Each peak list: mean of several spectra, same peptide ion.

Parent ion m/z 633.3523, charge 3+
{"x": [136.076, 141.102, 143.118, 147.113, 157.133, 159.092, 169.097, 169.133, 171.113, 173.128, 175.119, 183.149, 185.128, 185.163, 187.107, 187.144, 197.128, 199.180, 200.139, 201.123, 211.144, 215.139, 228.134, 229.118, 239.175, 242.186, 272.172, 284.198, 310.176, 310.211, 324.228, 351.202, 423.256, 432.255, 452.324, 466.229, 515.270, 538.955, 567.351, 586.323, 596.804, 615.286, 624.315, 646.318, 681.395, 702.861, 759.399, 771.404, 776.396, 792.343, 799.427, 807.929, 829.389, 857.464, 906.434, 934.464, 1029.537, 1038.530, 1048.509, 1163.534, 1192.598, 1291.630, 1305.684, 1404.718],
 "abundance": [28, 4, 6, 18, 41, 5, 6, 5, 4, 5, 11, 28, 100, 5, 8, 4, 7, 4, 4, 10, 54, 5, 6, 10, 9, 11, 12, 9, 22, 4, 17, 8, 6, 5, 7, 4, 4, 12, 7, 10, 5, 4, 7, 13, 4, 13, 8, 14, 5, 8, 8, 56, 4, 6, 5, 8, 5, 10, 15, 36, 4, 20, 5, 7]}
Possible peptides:
  LAVPLIKN(+0.98)NYGQYLYK | fairly confident, 90%
  LAVPLIKNN(+0.98)YGQYLYK | doubtful, 5%
These differ only in where the modification sits.
Modified residues: deamidation on N8
Formula: C91H140N20O24
Calculated monoisotopic mass: 1897.0349 Da
Intensity explained: 75%
Backbone bonds with an ion: 13 of 15
From protein: Glucose-1-phosphate thymidylyltransferase 1 (rfbA, P37744)
Protein positions: 272-287
Taxon: Escherichia coli
Stretches of unproven order: L1-A2, G11-Q12
Ion assignments (top candidate): {"b2": 185.128, "y13^2+": 807.929, "PL internal": 211.144, "a2": 157.133, "y9": 1163.534, "Imm-Y": 136.076, "PL-28 internal": 183.149, "y2": 310.176, "y10": 1291.630, "y1": 147.113, "PLI internal": 324.228, "y8": 1048.509, "y6": 771.404, "y11^2+": 702.861, "y10^2+": 646.318, "y13^3+": 538.955, "IK internal": 242.186, "y4": 586.323, "b3": 284.198, "y7": 934.464, "y12^2+": 759.399, "VP internal": 197.128, "y11": 1404.718, "PLIKN(+0.98) internal": 567.351, "PLIK internal": 452.324, "y3": 423.256, "y14^2+": 857.464, "AV-28 internal": 143.118, "VP-28 internal": 169.133, "PLIKN(+0.98)N internal": 681.395, "AV internal": 171.113, "VPL internal": 310.211}

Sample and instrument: Sample species: Escherichia coli. Fragmentation by HCD.